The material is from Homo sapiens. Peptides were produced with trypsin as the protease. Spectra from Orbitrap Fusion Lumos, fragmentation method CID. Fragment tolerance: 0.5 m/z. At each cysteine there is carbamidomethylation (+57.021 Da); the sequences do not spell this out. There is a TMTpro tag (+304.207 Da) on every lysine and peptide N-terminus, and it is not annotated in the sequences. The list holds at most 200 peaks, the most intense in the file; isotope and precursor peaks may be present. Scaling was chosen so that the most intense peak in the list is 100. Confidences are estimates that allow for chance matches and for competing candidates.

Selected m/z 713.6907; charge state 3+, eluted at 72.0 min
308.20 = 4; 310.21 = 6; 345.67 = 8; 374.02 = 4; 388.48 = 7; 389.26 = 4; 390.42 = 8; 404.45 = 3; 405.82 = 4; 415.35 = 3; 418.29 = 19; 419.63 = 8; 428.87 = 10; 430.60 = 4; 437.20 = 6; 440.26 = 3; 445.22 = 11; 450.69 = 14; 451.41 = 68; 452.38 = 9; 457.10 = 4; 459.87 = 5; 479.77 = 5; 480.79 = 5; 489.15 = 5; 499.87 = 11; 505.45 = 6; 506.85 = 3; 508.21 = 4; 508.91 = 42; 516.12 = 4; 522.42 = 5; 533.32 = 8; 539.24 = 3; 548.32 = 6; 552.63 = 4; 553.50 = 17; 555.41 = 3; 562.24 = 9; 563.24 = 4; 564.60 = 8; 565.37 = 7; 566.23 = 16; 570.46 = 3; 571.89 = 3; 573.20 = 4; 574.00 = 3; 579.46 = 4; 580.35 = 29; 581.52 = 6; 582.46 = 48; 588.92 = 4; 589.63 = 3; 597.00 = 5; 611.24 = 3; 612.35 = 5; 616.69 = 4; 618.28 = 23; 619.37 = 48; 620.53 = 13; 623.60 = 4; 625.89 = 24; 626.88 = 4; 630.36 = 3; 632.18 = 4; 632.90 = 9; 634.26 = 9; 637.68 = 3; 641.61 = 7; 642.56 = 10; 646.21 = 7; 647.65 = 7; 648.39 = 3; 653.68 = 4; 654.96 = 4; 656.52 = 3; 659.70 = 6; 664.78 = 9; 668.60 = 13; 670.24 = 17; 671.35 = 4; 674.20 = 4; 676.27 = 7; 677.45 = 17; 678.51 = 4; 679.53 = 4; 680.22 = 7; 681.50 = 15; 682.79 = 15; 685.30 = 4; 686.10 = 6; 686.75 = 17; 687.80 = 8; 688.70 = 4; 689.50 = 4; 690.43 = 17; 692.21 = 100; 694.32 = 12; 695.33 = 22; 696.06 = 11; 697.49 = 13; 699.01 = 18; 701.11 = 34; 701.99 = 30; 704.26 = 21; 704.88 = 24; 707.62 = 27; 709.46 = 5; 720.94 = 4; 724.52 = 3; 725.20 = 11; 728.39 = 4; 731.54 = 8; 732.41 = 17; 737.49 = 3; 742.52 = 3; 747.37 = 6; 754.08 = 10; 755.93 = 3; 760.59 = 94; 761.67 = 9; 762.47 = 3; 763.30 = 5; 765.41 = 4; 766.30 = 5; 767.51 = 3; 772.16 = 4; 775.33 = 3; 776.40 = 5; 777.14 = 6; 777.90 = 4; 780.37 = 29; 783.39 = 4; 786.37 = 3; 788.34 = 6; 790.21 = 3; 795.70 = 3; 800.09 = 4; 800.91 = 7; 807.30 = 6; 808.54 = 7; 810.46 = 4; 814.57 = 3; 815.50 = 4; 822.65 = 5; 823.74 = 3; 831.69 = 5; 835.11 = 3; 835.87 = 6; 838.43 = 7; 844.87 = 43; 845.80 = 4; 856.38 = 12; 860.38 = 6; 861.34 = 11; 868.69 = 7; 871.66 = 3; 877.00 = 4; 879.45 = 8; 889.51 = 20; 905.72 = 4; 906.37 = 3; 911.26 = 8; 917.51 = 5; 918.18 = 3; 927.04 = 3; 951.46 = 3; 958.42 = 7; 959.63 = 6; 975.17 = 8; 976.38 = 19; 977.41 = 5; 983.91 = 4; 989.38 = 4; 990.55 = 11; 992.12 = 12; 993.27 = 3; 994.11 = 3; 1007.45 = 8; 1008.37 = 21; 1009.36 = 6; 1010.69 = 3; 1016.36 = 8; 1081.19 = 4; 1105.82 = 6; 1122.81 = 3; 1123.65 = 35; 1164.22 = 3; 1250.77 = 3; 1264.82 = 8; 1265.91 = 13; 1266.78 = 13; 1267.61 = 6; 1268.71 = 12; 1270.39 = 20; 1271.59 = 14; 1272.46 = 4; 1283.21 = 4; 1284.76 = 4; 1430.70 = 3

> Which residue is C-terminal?
Lysine, written K.

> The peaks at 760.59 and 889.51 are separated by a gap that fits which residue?
For a gap of 128.92, the match is glutamate (E), with residue mass 129.04.

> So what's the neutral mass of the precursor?
Computed: 2138.050 Da. Method: (m/z − 1.00728) × 3.

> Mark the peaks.
451.41 (y1 +K) | 580.35 (y2 +E) | 709.46 (y3 +E) | 856.38 (y4 +M(+15.99)) | 428.87 (y4²⁺) | 1016.36 (y5 +C) | 508.91 (y5²⁺) | 582.46 (y6²⁺ +F) | 625.89 (y7²⁺ +S) | 690.43 (y8²⁺ +E) | 861.34 (y11²⁺ +DVQ) | 418.29 (b1 +I) | 533.32 (b2 +D) | 760.59 (b4 +VQ) | 889.51 (b5 +E) | 1123.65 (b7 +SF) | 642.56 (b8²⁺ +C) | 1430.70 (b9 +M(+15.99)) | 780.37 (b10²⁺ +E) | 844.87 (b11²⁺ +E) | 681.50 (y8-H2O²⁺) | 553.50 (b7-H2O²⁺) | 452.38 (y1 M+1) | 581.52 (y2 M+1) | 761.67 (b4 M+1)

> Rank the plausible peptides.
IDVQESFCM(+15.99)EEK [99%]

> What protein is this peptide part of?
DNA-directed RNA polymerase I subunit RPA1 (POLR1A, O95602), residues 1297 to 1308.

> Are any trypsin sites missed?
Count: 0.

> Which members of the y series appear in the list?
y1, y2, y3, y4, y5, y6, y7, y8 and y11.

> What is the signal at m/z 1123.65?
m/z 1123.65: b7, the first 7 residues (IDVQESF), charge 1+.